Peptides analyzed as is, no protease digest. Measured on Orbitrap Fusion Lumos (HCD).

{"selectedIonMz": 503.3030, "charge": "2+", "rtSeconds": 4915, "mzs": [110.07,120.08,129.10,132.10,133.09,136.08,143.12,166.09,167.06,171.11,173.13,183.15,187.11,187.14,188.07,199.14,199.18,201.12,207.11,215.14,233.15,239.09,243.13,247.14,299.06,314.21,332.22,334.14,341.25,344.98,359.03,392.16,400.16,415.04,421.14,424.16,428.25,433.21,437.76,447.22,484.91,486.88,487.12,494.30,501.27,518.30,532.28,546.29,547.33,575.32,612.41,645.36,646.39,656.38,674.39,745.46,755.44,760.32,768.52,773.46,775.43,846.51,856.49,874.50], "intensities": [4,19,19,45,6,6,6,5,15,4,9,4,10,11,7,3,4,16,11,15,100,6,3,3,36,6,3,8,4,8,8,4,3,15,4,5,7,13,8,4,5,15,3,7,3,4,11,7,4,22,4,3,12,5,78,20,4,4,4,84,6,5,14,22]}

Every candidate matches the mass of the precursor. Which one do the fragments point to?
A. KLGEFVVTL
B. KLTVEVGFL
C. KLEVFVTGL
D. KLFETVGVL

A fits best.

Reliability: 0.99
Fragment assignments:
mz,ion
120.08,immonium F
132.10,y1
143.12,int(LG-CO)
171.11,int(LG)
173.13,int(VT-CO)
199.14,int(VV)
201.12,int(VT)
215.14,y2-H2O
233.15,y2
247.14,int(FV)
314.21,y3-H2O
332.22,y3
334.14,int(GEF)
428.25,b4
433.21,int(GEFV)
437.76,b8^2+
447.22,int(LGEF)
494.30,parent-H2O^2+
547.33,a5
575.32,b5
646.39,a6
656.38,b6-H2O
674.39,b6
745.46,a7
755.44,b7-H2O
773.46,b7
846.51,a8
856.49,b8-H2O
874.50,b8